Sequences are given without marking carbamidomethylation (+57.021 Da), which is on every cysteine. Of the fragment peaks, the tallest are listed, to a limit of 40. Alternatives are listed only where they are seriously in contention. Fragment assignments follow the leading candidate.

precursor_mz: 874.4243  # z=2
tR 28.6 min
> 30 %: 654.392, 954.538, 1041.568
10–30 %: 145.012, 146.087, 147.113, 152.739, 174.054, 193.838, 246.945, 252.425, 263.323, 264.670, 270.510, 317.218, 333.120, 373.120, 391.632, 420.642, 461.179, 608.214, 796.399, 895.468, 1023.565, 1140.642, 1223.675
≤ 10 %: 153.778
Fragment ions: 147.113 (y1), 317.218 (y3), 654.392 (y6), 954.538 (y10), 1041.568 (y11), 1140.642 (y12), 333.120 (b2), 461.179 (b3), 608.214 (b4), 1023.565 (y11-H2O), 1223.675 (y13-CH4SO)
Proposed sequence: NW(diox)QM(ox)VSGGSVHTVAVK (prob. 90%)
Modified residues: dioxidation on W2 and oxidation on M4
Molecular formula: C74H118N22O25S
Theoretical neutral mass: 1746.8359 Da
Error: -1.1 ppm
Share of listed intensity explained: 59%
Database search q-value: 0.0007
Neutral mass: 1746.834 Da
Order not fixed by the main ion series: N1-W2, G7-V10, H11-V13, A14-V15

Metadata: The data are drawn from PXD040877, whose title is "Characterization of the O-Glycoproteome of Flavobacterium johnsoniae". Organism(s): Flavobacterium johnsoniae UW101. Sample conditions: strain: UW101; extract: SDS-PAGE gel bands, trypsin digest. The protease here was trypsin. MS/MS acquired on Orbitrap Fusion Lumos.